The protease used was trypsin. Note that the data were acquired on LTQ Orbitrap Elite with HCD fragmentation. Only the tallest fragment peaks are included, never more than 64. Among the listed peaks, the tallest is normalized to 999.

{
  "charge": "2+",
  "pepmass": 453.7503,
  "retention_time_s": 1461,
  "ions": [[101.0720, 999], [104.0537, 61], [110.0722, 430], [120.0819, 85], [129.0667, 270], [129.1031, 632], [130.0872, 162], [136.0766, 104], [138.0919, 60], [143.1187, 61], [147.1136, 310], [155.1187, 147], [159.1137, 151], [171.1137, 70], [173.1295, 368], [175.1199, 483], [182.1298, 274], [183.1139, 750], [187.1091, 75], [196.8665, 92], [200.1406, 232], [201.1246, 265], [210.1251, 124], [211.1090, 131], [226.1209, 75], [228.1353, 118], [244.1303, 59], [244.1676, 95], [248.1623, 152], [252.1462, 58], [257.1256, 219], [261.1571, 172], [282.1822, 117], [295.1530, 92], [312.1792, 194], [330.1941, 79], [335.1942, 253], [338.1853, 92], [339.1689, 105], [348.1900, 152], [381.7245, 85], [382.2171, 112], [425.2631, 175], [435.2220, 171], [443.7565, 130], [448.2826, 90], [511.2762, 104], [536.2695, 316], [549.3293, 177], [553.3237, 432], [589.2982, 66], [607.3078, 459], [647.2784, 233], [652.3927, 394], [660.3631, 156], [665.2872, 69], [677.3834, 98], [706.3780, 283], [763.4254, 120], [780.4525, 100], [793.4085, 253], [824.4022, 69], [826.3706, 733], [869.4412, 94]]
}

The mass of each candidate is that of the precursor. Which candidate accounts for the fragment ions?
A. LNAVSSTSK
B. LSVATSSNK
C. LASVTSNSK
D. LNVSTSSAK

LSVATSSNK, choice B.

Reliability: 99%
Matched peaks:
147.1136: y1
261.1571: y2
348.1900: y3
435.2220: y4
536.2695: y5
607.3078: y6
706.3780: y7
793.4085: y8
201.1246: b2
129.1031: y1-H2O
130.0872: y1-NH3
244.1303: y2-NH3
589.2982: y6-H2O
295.1530: y6-H2O(2+)
183.1139: b2-H2O
282.1822: b3-H2O
173.1295: a2